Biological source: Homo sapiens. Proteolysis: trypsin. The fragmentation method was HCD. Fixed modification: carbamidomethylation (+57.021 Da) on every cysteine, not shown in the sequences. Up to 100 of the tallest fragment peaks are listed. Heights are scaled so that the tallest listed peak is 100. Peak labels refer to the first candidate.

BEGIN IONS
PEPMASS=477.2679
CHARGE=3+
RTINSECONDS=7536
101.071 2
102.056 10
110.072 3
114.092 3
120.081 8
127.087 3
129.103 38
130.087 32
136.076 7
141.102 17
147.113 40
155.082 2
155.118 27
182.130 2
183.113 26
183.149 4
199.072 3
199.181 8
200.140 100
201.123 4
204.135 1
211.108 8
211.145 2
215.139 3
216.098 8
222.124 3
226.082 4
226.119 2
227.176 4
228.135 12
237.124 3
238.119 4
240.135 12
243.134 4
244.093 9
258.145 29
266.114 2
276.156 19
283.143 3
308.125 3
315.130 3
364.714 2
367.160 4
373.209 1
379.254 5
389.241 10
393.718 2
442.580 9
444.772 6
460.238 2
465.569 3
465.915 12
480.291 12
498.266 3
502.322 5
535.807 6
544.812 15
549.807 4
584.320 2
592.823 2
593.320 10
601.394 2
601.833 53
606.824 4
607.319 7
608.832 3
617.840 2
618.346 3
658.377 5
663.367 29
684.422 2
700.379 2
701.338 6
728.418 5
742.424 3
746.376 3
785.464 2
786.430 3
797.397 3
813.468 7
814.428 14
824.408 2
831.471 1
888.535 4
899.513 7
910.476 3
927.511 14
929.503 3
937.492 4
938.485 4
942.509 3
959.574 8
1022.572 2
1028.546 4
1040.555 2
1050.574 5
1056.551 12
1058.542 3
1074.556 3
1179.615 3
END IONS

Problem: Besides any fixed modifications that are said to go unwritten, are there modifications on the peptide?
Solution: No, there is none to report.

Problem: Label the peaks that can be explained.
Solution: 102.056 imm(E), 129.103 y1-H2O, 130.087 y1-NH3, 147.113 y1, 199.181 LI-CO internal, 200.140 a2, 211.108 b2-NH3, 215.139 IE-CO internal, 216.098 NE-CO internal, 226.082 NE-H2O internal, 227.176 LI internal, 228.135 b2, 243.134 IE internal, 244.093 NE internal, 258.145 y2-H2O, 276.156 y2, 315.130 NEA internal, 379.254 y6(2+), 389.241 y3, 444.772 y7(2+), 480.291 y8(2+), 502.322 y4, 535.807 y9-H2O(2+), 544.812 y9(2+), 592.823 y10-H2O(2+), 593.320 y10-NH3(2+), 601.394 y5, 601.833 y10(2+), 658.377 y11(2+), 888.535 y7, 959.574 y8

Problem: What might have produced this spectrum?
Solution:
- NINEAMRVLIEK 0.99